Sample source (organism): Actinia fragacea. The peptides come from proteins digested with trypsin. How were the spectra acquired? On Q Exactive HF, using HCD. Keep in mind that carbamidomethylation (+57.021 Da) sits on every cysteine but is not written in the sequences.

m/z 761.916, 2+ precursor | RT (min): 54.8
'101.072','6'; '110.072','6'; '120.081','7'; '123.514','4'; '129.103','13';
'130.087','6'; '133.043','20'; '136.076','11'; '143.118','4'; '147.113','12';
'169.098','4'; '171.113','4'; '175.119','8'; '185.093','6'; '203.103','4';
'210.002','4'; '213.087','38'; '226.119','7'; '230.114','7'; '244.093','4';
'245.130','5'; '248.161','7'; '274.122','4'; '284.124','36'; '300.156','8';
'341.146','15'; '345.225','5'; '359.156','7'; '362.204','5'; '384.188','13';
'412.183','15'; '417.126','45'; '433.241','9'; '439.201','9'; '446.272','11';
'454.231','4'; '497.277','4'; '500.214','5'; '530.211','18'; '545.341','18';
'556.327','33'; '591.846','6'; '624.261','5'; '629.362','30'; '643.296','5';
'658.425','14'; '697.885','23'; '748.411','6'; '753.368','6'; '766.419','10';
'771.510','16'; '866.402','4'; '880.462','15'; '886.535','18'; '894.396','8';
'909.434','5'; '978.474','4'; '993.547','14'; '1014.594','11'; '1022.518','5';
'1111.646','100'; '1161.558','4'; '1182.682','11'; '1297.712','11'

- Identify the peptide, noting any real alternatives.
  GAPDAPQDLIVTGIR
Confidence: confident, 99%

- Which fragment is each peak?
  a2 at 101.072; internal GI-CO at 143.118; internal AP at 169.098; internal GI at 171.113; y1 at 175.119; internal PD-CO at 185.093; internal PD at 213.087; b3 at 226.119; internal QD at 244.093; internal APD at 284.124; b4 at 341.146; y3 at 345.225; a5 at 384.188; b5 at 412.183; y4 at 446.272; internal PQDL at 454.231; y5 at 545.341; y10++ at 556.327; y11++ at 591.846; internal PDAPQD at 624.261; y6 at 658.425; y13++ at 697.885; y7 at 771.510; y8 at 886.535; y9 at 1014.594; y10 at 1111.646; y11 at 1182.682; y12 at 1297.712

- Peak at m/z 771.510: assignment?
  m/z 771.510 corresponds to y7, i.e. the last 7 residues (LIVTGIR), charge 1+.

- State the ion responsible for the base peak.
  At m/z 1111.646: y10, corresponding to the last 10 residues (PQDLIVTGIR), charge 1+.